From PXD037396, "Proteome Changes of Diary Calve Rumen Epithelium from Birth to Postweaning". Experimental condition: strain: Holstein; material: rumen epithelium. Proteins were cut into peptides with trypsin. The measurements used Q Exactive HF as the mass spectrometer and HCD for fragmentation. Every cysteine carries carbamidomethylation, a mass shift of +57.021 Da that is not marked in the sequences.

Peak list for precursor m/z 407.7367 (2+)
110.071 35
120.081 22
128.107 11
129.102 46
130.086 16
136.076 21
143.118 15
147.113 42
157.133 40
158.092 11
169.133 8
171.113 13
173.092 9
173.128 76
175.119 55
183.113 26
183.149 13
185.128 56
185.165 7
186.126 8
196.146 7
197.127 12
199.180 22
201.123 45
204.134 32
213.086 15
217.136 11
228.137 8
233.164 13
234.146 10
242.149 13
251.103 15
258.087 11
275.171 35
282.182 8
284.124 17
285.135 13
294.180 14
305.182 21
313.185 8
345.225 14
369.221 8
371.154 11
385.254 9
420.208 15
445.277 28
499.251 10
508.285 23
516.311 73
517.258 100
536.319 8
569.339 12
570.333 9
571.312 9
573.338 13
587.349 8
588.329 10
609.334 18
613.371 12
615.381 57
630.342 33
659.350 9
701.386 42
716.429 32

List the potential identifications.
1. IALPDASK (prob. 0.99)

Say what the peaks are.
y1-H2O+ 129.102, y1-NH3+ 130.086, y1+ 147.113, a2+ 157.133, b2+ 185.128, y2+ 234.146, int. ALP 282.182, int. PDA 284.124, y3+ 305.182, int. PDAS 371.154, y4+ 420.208, y5-H2O+ 499.251, y5+ 517.258, y6+ 630.342, y7+ 701.386
Another precursor seems to contribute: VTVAGLAGK/2 at m/z 408.25, with b2+ 201.123, y2+ 204.134, y3+ 275.171, y5+ 445.277, y6+ 516.311, y7+ 615.381, y8+ 716.429